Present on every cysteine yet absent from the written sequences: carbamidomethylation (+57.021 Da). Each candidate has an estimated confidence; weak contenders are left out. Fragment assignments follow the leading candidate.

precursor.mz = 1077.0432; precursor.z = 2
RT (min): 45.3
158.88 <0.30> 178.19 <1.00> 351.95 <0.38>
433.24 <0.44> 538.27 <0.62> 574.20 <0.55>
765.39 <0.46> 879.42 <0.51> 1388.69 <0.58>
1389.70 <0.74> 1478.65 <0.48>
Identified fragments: y4 (433.24), y14 (1388.69), b5 (538.27), b7 +QV (765.39), b9 +GG (879.42), y14 13C (1389.70)
Proposed peptides:
#1 ATVHEQVGGPSLTSDLQAQSK	possible
Neutral mass: 2152.072 Da

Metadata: Sample organism: Homo sapiens. The sample: material: retinal pigment epithelium, organelle-enriched fraction; clinical group: early AMD (Minnesota Grading System stage 2). Enzyme used for proteolysis: trypsin. Tandem mass spectra were obtained on Orbitrap Fusion Lumos.